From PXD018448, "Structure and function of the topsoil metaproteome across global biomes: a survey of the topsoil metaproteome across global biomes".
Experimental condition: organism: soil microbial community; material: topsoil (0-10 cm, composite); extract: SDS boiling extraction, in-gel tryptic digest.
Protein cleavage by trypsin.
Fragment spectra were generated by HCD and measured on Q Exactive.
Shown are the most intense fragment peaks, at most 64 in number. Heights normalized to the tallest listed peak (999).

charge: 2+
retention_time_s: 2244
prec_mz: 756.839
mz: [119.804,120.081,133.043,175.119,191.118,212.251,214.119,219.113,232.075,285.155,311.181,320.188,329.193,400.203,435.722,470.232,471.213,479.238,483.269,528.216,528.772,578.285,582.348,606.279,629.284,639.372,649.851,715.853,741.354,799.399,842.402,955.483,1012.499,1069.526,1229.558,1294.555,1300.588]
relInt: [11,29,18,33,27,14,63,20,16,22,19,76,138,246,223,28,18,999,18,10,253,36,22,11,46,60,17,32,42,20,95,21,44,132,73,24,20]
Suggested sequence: AFSC(triox)VSAC(cam)GPRPGR
Reliability: good
Chemical formula: C60H97N21O21S2
Cleavages seen: 9 of 13
Neutral mass: 1511.663 Da
Fragment assignments: y9++ 479.238, y10++ 528.772, y7++ 400.203, y8++ 435.722, y3 329.193, y6 639.372, y1 175.119, immonium F 120.081, y9-H2O++ 470.232, a2 191.118, y12 1294.555, y5 582.348, y7 799.399, b2 219.113, y3-H2O 311.181, int C(cam)GPR 471.213, immonium C(cam) 133.043, int AC(cam) 232.075